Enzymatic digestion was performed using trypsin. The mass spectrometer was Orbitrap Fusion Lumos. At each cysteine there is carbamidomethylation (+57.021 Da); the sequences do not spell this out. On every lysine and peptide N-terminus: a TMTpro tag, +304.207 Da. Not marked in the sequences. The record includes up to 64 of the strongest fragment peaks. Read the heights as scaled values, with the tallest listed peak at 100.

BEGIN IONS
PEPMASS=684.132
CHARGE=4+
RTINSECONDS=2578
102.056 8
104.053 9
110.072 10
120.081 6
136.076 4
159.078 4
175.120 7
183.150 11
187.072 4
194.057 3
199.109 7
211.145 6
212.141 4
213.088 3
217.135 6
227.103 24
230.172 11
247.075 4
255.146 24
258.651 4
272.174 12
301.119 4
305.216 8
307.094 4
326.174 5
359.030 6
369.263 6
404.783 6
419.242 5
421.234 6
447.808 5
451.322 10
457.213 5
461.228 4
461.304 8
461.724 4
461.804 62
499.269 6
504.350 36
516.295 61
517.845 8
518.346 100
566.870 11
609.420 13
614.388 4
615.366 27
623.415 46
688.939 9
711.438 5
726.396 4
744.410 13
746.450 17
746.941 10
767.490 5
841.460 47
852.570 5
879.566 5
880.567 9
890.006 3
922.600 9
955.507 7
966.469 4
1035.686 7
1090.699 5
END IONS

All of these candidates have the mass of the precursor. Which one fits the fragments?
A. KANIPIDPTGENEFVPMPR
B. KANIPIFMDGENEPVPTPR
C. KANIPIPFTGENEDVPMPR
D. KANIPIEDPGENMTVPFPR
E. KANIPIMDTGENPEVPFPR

E. Totals of matched b and y ions: 10 for A, 10 for B, 10 for C, 14 for D and 21 for E.

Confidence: near certain, 99%
Marked peaks: [(175.12, "y1"), (272.17, "y2"), (419.24, "y3"), (516.30, "y4"), (258.65, "y4^2"), (615.37, "y5"), (744.41, "y6"), (841.46, "y7"), (421.23, "y7^2"), (955.51, "y8"), (369.26, "b1^2"), (404.78, "b2^2"), (922.60, "b3"), (461.80, "b3^2"), (1035.69, "b4"), (518.35, "b4^2"), (566.87, "b5^2"), (623.42, "b6^2"), (688.94, "b7^2"), (746.45, "b8^2"), (890.01, "b11^2"), (255.15, "y2-NH3"), (499.27, "y4-NH3"), (726.40, "y6-H2O"), (159.08, "internal TG"), (183.15, "internal IP-CO"), (187.07, "internal GE"), (199.11, "internal PE-CO"), (211.15, "internal IP"), (227.10, "internal PE"), (247.08, "internal MD"), (326.17, "internal PEV"), (457.21, "internal PIMD"), (102.06, "immonium E"), (104.05, "immonium M"), (120.08, "immonium F"), (305.22, "whole tag")]